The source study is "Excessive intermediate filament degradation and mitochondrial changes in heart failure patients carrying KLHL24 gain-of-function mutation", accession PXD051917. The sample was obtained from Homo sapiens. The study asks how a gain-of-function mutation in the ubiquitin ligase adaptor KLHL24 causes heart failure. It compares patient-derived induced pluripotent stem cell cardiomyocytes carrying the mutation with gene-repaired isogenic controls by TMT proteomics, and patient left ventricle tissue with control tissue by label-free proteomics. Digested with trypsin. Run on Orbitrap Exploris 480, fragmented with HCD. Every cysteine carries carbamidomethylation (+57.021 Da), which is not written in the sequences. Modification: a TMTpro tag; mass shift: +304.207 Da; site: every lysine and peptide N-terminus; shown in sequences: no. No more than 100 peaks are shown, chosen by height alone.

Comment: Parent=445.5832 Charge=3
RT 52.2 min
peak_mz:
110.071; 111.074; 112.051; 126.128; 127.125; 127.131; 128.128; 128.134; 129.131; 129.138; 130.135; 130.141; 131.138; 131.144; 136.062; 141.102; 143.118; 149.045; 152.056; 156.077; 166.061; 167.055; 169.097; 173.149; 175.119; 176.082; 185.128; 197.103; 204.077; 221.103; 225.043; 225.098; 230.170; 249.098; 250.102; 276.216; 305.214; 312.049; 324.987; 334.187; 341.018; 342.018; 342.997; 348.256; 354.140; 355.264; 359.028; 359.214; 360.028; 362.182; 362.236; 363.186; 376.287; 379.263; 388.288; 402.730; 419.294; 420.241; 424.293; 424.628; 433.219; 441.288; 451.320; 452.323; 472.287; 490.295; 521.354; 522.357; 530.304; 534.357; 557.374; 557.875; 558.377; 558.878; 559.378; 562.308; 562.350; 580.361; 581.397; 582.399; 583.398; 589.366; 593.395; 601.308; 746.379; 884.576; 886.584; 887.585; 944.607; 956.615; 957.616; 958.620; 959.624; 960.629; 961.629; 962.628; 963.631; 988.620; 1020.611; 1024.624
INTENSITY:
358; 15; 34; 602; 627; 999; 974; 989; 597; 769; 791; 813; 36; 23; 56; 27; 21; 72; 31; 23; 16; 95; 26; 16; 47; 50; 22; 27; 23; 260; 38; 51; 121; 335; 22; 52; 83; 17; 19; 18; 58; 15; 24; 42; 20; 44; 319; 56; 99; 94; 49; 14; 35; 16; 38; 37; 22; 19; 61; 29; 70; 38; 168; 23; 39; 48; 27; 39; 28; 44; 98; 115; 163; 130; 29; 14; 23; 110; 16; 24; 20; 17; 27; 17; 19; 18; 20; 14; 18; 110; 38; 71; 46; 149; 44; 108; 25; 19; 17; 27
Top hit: GQVSEGGQLR - 0.90
Mods: only the fixed ones | Calculated mass: 1333.7275 Da | Intensity explained: 61% | Bond coverage: 5 of 9 | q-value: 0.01
Fragment ions: 175.119 is y1 | 530.304 is y5 | 746.379 is y7 | 362.236 is b1 | 490.295 is b2 | 589.366 is b3 | 472.287 is b2-18 | 305.214 is intact tag | 126.128 is reporter | 127.125 is reporter | 127.131 is reporter | 128.128 is reporter | 128.134 is reporter | 129.131 is reporter | 129.138 is reporter | 130.135 is reporter | 130.141 is reporter | 131.138 is reporter | 131.144 is reporter